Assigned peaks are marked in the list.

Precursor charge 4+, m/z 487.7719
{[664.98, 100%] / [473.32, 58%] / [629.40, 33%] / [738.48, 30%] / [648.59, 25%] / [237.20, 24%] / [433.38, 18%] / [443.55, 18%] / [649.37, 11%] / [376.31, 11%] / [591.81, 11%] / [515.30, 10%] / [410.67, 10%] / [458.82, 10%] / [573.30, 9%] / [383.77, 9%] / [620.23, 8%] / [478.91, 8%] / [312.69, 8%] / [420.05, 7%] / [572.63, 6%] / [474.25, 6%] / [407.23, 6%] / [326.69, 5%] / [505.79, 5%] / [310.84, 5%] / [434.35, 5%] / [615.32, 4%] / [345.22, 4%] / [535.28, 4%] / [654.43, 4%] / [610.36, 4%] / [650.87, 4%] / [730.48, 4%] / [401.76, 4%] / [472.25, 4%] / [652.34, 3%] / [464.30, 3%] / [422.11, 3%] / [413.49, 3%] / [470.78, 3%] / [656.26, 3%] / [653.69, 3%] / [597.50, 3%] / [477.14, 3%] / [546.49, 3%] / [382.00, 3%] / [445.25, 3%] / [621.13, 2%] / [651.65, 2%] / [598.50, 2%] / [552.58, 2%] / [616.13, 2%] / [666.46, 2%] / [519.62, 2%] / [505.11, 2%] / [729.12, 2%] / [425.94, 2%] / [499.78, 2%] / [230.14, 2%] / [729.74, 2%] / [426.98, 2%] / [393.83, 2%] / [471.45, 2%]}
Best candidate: unknown
Precursor neutral mass: 1947.058 Da

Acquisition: Organisms in this study: Homo sapiens and Mus musculus. Sorted reticulocytes lysed in urea, reduced/alkylated, chloroform-methanol precipitated, Trypsin/LysC digested, TMT labeled, pooled, basic pH reversed-phase fractionated (12 fractions), nanoLC on Accucore C18, Orbitrap Lumos/Ascend with FAIMS in SPS-MS3 mode. Sample conditions: material: sorted blood reticulocytes; method: TMT multiplexed, SPS-MS3 with FAIMS; fraction: BPRP fraction 08. enzyme=trypsin. Fragmentation | CID. Expect fragment mass errors of up to 0.5 m/z.